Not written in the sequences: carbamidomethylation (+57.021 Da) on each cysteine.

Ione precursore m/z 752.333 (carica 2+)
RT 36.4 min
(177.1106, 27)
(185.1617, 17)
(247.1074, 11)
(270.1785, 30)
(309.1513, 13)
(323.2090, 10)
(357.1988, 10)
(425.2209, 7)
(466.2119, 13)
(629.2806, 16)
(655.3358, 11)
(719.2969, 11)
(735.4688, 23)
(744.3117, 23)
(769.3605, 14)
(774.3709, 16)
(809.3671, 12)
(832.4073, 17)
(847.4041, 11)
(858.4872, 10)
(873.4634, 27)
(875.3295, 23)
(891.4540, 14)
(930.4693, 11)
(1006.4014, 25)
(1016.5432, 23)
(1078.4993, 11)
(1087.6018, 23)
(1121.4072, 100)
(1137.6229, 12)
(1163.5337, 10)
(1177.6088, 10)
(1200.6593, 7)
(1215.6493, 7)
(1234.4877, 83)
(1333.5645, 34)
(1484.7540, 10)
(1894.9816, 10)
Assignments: 466.2119 [y4] | 629.2806 [y5] | 744.3117 [y6] | 875.3295 [y7] | 1006.4014 [y8] | 1121.4072 [y9] | 1234.4877 [y10] | 1333.5645 [y11] | 270.1785 [b3]
Interpretation: VAVIDMMDYGMMK, 0.99
Mods: none; Formula: C64H106N14O19S4; Bonds covered: 8 of 12

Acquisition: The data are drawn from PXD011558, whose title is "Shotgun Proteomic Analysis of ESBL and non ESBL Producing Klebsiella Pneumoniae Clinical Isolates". Organism of origin: Klebsiella pneumoniae subsp. pneumoniae KP5-1. Cleaved with trypsin. These spectra were measured on TripleTOF 5600.